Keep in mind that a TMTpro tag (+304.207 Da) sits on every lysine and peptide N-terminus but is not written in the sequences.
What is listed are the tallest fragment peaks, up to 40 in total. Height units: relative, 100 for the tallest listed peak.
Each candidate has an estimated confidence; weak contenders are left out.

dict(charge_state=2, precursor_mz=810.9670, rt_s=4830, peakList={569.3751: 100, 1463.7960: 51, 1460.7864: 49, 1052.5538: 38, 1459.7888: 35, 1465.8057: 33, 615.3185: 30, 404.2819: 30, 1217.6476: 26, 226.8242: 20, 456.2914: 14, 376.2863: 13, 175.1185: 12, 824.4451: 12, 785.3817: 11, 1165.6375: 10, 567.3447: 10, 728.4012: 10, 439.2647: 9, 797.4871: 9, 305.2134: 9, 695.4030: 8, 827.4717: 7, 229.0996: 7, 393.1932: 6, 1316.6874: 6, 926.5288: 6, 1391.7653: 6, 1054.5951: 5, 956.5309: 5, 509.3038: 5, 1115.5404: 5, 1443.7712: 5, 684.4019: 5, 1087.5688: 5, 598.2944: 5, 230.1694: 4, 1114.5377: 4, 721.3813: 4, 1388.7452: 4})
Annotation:
mz,ion
175.12,y1
305.21,cleaved tag
376.29,a1
404.28,b1
439.26,y4-NH3
456.29,y4
567.34,b2
569.38,y5
684.40,y6
695.40,b3
797.49,y7
824.45,b4
926.53,y8
1052.55,b6
1054.60,y9
1165.64,b7
1217.65,y10
Sequence: VYQELDLPLAR
ID confidence: 99%
Modified residues: only the fixed ones
Elemental formula: C68[13C]7H122N16[15N]2O21
Precursor error: -0.8 ppm
Matched intensity: 50%
Cleavages seen: 8 of 10
Residues whose order the peaks leave open: P8-A10

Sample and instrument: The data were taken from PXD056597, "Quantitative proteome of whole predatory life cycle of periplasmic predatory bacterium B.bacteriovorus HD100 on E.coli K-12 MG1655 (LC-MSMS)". Species sampled: Bdellovibrio bacteriovorus HD100. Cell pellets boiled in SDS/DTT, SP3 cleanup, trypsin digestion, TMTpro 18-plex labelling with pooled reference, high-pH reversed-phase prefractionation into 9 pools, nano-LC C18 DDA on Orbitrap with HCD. Protease for the digest: trypsin. Instrument: Orbitrap Fusion Lumos.